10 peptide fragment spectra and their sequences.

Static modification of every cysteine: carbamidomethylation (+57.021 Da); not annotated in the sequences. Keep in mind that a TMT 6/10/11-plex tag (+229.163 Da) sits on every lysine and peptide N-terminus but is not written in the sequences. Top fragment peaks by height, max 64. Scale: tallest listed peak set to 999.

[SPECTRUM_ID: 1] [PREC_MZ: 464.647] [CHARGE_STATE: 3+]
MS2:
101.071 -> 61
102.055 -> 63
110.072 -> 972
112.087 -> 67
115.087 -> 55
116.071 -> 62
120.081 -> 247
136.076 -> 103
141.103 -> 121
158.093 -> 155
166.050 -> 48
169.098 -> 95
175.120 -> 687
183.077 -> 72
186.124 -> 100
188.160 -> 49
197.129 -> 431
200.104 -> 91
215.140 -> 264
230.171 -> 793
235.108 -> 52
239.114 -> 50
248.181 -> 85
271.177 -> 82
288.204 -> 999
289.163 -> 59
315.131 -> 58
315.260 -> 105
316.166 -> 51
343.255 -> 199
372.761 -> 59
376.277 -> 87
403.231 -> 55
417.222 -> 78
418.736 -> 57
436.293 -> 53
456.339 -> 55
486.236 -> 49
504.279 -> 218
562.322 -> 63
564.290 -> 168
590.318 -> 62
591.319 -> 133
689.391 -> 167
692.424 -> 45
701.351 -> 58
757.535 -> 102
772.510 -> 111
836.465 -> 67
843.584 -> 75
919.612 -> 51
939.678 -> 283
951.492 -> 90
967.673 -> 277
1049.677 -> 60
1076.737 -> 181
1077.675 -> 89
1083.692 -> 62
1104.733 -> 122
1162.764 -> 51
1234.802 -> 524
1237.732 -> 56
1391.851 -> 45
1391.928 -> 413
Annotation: 175.120 [y1 +R] | 288.204 [y2 +I] | 692.424 [y6] | 1049.677 [y7 +K] | 343.255 [b1 +I] | 757.535 [b3 +KG] | 967.673 [b5 +PL] | 1104.733 [b6 +H] | 158.093 [y1-NH3] | 271.177 [y2-NH3] | 315.260 [a1] | 939.678 [a5] | 1076.737 [a6] | 1391.928 [p] | 110.072 [imm H] | 112.087 [imm R-NH3] | 230.171 [whole tag]
What it could be:
1. IKGPLHIR	very high, 99%
Modified residues: only the fixed ones | Calculated monoisotopic mass: 1390.9178 Da | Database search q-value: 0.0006 | Source protein: Iron-sulfur cluster assembly factor IBA57, mitochondrial (IBA57, Q5T440) | Protein positions: 327-334

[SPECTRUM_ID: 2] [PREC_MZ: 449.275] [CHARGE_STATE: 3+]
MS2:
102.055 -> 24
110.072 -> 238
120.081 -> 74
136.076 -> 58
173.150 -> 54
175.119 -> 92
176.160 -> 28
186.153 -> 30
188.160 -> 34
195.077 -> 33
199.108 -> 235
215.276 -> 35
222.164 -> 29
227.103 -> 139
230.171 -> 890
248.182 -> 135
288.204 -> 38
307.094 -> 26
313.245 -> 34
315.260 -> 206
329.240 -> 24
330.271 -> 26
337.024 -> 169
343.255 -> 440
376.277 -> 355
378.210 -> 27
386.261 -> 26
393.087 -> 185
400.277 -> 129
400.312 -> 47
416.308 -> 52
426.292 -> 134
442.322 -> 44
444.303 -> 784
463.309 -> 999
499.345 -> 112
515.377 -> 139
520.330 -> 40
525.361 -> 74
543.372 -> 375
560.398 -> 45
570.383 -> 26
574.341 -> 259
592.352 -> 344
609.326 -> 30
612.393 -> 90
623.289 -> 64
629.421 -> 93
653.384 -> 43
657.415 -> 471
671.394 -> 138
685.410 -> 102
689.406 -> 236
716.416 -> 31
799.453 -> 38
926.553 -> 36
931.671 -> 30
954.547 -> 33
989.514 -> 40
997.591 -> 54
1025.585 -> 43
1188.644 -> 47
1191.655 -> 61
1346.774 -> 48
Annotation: 376.277 [y1 +K] | 463.309 [y2 +S] | 592.352 [y3 +E] | 689.406 [y4 +P] | 343.255 [b1 +I] | 444.303 [b2 +T] | 543.372 [b3 +V] | 657.415 [b4 +N] | 574.341 [y3-H2O] | 671.394 [y4-H2O] | 426.292 [b2-H2O] | 525.361 [b3-H2O] | 315.260 [a1] | 416.308 [a2] | 515.377 [a3] | 629.421 [a4] | 199.108 [int(PE-CO)] | 227.103 [int(PE)] | 102.055 [imm E] | 230.171 [whole tag]
What it could be:
1. ITVNPESK	very high, 99%
Modified residues: only the fixed ones | Calculated monoisotopic mass: 1344.8019 Da | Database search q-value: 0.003 | Source protein: Mucosa-associated lymphoid tissue lymphoma translocation protein 1 (MALT1, Q9UDY8) | Protein positions: 129-136

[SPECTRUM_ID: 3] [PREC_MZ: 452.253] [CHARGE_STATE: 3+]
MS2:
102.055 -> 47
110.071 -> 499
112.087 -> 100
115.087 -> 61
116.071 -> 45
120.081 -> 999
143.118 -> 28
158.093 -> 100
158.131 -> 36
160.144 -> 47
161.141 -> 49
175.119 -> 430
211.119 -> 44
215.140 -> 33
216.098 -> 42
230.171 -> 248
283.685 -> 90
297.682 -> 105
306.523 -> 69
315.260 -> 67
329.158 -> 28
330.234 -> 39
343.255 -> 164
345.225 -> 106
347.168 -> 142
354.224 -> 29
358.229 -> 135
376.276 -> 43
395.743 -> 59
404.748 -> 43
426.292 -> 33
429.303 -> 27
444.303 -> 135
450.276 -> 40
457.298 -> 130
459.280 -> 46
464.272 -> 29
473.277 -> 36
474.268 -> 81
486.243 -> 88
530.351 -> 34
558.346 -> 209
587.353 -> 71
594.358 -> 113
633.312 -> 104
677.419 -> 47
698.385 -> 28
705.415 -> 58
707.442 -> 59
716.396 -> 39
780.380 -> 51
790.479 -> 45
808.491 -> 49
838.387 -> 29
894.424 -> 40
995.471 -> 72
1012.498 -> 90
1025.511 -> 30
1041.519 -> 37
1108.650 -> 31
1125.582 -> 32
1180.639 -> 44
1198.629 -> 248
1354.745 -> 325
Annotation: 175.119 [y1 +R] | 347.168 [y3 +GD] | 1012.498 [y8] | 343.255 [b1 +I] | 444.303 [b2 +T] | 558.346 [b3 +N] | 705.415 [b4 +F] | 1180.639 [b8] | 158.093 [y1-NH3] | 329.158 [y3-H2O] | 486.243 [y4-NH3] | 633.312 [y5-NH3] | 780.380 [y6-NH3] | 894.424 [y7-NH3] | 995.471 [y8-NH3] | 426.292 [b2-H2O] | 315.260 [a1] | 530.351 [a3] | 677.419 [a4] | 1354.745 [p] | 216.098 [int(TN)] | 112.087 [imm R-NH3] | 120.081 [imm F] | 230.171 [whole tag]
What it could be:
1. ITNFFRGDR	very high, 99%
Modified residues: only the fixed ones | Calculated monoisotopic mass: 1353.7356 Da | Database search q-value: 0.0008 | Source protein: Caspase-3 (CASP3, P42574) | Protein positions: 139-147

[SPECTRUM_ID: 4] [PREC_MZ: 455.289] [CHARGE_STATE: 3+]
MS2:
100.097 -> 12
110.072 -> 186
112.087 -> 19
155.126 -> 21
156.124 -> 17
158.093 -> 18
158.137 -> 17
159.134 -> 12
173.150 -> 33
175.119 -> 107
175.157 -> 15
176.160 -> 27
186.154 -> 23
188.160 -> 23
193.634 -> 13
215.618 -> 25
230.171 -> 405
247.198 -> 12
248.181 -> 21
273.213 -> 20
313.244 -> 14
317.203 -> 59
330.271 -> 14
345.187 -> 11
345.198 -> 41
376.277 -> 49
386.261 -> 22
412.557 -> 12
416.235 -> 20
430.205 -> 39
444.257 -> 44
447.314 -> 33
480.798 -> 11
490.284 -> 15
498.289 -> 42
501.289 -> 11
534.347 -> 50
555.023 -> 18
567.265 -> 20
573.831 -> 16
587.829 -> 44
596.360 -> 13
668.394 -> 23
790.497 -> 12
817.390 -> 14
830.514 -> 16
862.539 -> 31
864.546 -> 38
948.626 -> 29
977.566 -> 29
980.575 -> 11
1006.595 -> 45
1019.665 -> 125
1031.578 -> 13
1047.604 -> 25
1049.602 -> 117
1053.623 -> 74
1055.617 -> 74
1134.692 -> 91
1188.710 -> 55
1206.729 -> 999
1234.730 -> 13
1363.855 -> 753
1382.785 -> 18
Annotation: 376.277 [y1 +K] | 447.314 [y2 +A] | 534.347 [y3 +S] | 948.626 [y5 +GK] | 1019.665 [y6 +A] | 345.198 [b1 +D] | 416.235 [b2 +A] | 830.514 [b4 +GK] | 317.203 [a1] | 1363.855 [p] | 230.171 [whole tag]
What it could be:
1. DAGKSAK	high, 90%
Modified residues: only the fixed ones | Calculated monoisotopic mass: 1362.8439 Da | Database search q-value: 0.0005 | Source protein: Small ribosomal subunit protein eS25 (RPS25, P62851) | Protein positions: 11-17

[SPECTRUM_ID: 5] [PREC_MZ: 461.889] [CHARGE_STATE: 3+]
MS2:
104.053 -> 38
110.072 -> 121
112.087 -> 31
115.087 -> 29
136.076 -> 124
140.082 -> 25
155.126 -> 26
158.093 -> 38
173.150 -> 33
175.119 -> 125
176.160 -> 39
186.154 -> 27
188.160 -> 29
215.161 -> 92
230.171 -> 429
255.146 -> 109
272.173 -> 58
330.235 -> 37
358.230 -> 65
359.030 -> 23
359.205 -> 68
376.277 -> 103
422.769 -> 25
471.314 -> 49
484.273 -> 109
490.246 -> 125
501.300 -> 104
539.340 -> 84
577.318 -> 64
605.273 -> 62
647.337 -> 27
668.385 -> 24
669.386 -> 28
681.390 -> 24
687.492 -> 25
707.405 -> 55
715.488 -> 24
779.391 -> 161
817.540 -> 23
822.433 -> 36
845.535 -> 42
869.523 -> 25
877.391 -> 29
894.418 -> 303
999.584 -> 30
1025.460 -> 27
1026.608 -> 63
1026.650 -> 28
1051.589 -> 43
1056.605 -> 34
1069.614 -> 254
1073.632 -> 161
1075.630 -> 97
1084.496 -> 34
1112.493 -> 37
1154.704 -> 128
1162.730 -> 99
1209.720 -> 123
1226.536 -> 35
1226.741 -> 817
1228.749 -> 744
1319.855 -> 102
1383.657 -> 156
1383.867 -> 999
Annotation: 175.119 [y1 +R] | 272.173 [y2 +P] | 359.205 [y3 +S] | 490.246 [y4 +M] | 605.273 [y5 +D] | 501.300 [b2 +RD] | 779.391 [b4 +YD] | 894.418 [b5 +D] | 1025.460 [b6 +M] | 1112.493 [b7 +S] | 158.093 [y1-NH3] | 255.146 [y2-NH3] | 484.273 [b2-NH3] | 647.337 [b3-NH3] | 877.391 [b5-NH3] | 1084.496 [a7] | 1383.657 [p] | 104.053 [imm M] | 112.087 [imm R-NH3] | 136.076 [imm Y] | 230.171 [whole tag]
What it could be:
1. RDYDDMSPR	very high, 99%
Modified residues: only the fixed ones | Calculated monoisotopic mass: 1382.6452 Da | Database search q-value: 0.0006 | Source protein: Heterogeneous nuclear ribonucleoprotein K (HNRNPK, P61978) | Protein positions: 278-286

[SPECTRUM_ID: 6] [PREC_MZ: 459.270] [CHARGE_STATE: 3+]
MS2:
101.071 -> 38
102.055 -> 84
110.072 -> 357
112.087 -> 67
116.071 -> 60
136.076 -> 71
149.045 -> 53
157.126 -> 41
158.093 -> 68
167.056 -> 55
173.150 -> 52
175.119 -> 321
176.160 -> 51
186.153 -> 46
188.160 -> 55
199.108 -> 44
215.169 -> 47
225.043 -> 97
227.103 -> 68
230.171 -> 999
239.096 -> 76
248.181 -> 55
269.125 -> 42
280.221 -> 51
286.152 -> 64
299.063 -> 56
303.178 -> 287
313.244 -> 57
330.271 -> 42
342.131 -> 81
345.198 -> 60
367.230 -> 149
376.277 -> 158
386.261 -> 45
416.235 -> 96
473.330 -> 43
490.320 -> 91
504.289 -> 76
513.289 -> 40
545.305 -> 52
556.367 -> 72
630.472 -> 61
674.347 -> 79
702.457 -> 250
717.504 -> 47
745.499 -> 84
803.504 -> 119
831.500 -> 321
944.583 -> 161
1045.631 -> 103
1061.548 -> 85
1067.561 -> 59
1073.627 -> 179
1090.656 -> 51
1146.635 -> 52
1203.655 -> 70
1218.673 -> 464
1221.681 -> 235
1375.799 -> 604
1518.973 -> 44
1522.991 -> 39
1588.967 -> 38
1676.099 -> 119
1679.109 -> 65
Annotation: 175.119 [y1 +R] | 303.178 [y2 +Q] | 545.305 [y4 +LE] | 674.347 [y5 +E] | 702.457 [b2 +KD] | 831.500 [b3 +E] | 944.583 [b4 +L] | 1073.627 [b5 +E] | 158.093 [y1-NH3] | 286.152 [y2-NH3] | 803.504 [a3] | 1045.631 [a5] | 1375.799 [p] | 101.071 [imm Q] | 102.055 [imm E] | 112.087 [imm R-NH3] | 230.171 [whole tag]
What it could be:
1. KDELEQR	very high, 98%
Modified residues: only the fixed ones | Calculated monoisotopic mass: 1374.7873 Da | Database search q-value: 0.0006

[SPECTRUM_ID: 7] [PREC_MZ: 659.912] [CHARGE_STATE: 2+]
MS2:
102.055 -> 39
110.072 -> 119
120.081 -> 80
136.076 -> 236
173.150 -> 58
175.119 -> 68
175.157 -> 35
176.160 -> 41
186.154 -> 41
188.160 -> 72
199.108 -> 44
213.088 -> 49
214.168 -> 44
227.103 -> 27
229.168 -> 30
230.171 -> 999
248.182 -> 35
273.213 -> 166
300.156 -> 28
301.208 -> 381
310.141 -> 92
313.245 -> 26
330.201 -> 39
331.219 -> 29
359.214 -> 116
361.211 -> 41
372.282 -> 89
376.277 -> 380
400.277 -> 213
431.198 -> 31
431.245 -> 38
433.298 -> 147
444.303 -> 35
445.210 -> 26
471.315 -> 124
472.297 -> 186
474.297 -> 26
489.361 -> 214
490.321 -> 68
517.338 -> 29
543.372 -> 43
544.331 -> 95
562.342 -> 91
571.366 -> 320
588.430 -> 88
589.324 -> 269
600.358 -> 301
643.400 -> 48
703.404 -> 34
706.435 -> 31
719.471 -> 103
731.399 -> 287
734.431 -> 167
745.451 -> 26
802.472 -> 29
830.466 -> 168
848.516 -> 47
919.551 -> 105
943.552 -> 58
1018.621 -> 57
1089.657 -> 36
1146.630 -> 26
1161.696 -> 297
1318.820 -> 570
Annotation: 376.277 [y1 +K] | 489.361 [y2 +L] | 588.430 [y3 +V] | 719.471 [y4 +M] | 848.516 [y5 +E] | 919.551 [y6 +A] | 1018.621 [y7 +V] | 301.208 [b1 +A] | 400.277 [b2 +V] | 471.315 [b3 +A] | 600.358 [b4 +E] | 731.399 [b5 +M] | 830.466 [b6 +V] | 943.552 [b7 +L] | 273.213 [a1] | 372.282 [a2] | 703.404 [a5] | 802.472 [a6] | 1318.820 [p] | 300.156 [int(VAE)] | 431.198 [int(VAEM)] | 102.055 [imm E] | 230.171 [whole tag]
What it could be:
1. AVAEMVLK	very high, 99%
Modified residues: only the fixed ones | Calculated monoisotopic mass: 1317.8096 Da | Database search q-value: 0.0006 | Source protein: FAD-dependent oxidoreductase domain-containing protein 1 (FOXRED1, Q96CU9) | Protein positions: 451-458

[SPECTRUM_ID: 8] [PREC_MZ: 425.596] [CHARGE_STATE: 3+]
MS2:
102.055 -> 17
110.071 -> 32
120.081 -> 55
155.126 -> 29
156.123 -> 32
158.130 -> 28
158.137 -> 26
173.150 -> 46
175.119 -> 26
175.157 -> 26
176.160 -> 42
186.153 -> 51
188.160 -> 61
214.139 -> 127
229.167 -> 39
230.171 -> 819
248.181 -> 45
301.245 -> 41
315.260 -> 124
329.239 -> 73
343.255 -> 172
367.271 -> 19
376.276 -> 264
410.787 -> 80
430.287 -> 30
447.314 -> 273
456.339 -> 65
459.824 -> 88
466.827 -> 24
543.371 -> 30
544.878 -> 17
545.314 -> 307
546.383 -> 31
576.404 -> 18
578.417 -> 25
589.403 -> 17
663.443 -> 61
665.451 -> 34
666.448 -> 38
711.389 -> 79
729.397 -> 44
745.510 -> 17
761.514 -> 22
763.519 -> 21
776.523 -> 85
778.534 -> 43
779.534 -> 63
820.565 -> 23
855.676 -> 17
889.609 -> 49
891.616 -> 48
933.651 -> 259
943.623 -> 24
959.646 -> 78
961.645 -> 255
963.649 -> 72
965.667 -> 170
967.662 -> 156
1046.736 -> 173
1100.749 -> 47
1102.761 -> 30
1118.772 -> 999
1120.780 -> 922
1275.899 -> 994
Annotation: 376.276 [y1 +K] | 447.314 [y2 +A] | 546.383 [y3 +V] | 329.239 [b1 +V] | 430.287 [b2 +T] | 545.314 [b3 +D] | 729.397 [b5 +PS] | 711.389 [b5-H2O] | 301.245 [a1] | 230.171 [whole tag]
What it could be:
1. VTDPSVAK	high, 90%
Modified residues: only the fixed ones | Calculated monoisotopic mass: 1273.7647 Da | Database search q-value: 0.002 | Source protein: Protein O-GlcNAcase (OGA, O60502) | Protein positions: 851-858

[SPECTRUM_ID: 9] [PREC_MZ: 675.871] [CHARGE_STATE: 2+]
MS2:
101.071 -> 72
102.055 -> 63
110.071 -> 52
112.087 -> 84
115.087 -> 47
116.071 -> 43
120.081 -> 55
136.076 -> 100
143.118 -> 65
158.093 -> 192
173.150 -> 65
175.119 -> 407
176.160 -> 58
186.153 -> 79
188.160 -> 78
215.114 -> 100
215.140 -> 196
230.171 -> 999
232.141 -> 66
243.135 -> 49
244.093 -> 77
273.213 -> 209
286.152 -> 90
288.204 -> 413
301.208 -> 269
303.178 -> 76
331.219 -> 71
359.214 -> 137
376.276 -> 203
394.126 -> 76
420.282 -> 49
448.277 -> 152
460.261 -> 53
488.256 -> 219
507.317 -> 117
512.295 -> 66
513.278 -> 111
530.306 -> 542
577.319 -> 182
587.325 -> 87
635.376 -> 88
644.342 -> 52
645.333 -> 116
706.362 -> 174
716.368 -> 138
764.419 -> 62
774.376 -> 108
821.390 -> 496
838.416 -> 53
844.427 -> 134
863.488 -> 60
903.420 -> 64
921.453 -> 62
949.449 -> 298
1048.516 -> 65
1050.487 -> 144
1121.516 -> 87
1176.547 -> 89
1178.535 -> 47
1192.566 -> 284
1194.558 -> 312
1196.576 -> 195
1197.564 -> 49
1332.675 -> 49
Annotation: 376.276 [y1 +K] | 507.317 [y2 +M] | 635.376 [y3 +Q] | 764.419 [y4 +E] | 863.488 [y5 +V] | 359.214 [b1 +E] | 488.256 [b2 +E] | 587.325 [b3 +V] | 716.368 [b4 +E] | 844.427 [b5 +Q] | 331.219 [a1] | 460.261 [a2] | 101.071 [imm Q] | 102.055 [imm E] | 230.171 [whole tag]
What it could be:
1. EEVEQMK	high, 90%
Modified residues: only the fixed ones | Calculated monoisotopic mass: 1349.7266 Da | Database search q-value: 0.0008 | Source protein: Hsp70-binding protein 1 (HSPBP1, Q9NZL4) | Protein positions: 88-94

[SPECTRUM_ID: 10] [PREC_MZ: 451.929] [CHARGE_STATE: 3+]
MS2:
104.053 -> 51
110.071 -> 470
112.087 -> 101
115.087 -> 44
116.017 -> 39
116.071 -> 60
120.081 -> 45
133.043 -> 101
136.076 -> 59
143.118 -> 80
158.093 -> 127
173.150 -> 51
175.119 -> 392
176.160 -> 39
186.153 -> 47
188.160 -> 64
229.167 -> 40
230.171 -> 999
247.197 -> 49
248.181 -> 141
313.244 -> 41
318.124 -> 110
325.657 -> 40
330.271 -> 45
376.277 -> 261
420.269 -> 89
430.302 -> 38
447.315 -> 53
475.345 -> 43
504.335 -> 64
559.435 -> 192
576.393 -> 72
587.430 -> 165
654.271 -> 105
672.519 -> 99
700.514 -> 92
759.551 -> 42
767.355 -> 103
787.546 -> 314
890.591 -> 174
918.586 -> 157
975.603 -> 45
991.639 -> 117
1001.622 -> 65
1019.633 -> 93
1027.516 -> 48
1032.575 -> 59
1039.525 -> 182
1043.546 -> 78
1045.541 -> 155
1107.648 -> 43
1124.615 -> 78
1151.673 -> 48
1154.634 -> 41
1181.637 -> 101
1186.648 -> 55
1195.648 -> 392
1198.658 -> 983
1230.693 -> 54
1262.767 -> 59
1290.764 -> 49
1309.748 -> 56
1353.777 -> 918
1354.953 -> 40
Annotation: 175.119 [y1 +R] | 654.271 [y5] | 767.355 [y6 +L] | 587.430 [b1 +K] | 700.514 [b2 +L] | 787.546 [b3 +S] | 918.586 [b4 +M] | 1019.633 [b5 +T] | 158.093 [y1-NH3] | 318.124 [y2-NH3] | 1001.622 [b5-H2O] | 559.435 [a1] | 672.519 [a2] | 759.551 [a3] | 890.591 [a4] | 991.639 [a5] | 1353.777 [p] | 104.053 [imm M] | 112.087 [imm R-NH3] | 133.043 [imm C(cam)] | 230.171 [whole tag]
What it could be:
1. KLSMTCR	very high, 99%
Modified residues: only the fixed ones | Calculated monoisotopic mass: 1352.7674 Da | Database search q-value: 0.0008 | Source protein: Phosducin-like protein (PDCL, Q13371) | Protein positions: 90-96

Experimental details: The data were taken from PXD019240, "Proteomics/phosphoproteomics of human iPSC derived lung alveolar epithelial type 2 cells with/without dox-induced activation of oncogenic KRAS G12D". Sample species: Homo sapiens. Digested with trypsin. Instrument | Q Exactive HF-X. Note that fragments of known charge are reported as if singly charged.